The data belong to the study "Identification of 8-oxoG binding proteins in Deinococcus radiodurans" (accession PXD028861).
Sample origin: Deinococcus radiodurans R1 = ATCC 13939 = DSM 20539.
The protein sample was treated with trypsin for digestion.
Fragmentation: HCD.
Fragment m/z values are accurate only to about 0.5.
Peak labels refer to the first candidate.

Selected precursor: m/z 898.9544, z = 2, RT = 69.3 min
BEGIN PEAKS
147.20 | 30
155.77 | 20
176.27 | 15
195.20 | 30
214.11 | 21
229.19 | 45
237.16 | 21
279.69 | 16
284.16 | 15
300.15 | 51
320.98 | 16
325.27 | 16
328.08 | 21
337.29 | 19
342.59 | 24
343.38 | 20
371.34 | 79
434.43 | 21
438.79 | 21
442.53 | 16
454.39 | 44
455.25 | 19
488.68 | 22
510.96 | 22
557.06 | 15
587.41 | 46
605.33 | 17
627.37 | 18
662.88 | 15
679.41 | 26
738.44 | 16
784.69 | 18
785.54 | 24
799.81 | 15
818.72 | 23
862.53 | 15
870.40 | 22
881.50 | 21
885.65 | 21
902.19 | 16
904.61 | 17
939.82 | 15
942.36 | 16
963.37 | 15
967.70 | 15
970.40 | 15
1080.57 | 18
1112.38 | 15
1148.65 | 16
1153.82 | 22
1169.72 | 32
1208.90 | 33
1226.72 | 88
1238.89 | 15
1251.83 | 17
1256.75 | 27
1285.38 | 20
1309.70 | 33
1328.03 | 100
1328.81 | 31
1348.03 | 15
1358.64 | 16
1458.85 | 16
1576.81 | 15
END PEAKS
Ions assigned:
147.20 → y1+
229.19 → b2+
284.16 → y2+
300.15 → b3+
371.34 → b4+
454.39 → y4+
557.06 → y10++
785.54 → y7+
1169.72 → y11+
1226.72 → y12+
Interpretation: DIAAVTGGEVVSEDLGHK
Estimated probability: 0.99
Mass error: -0.5 ppm | Bond coverage: 10 of 17 | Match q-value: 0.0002 | Precursor neutral mass: 1795.894 Da | Stretches of unproven order: D1-I2, V5-T6, E9-V11, S12-D14, L15-G16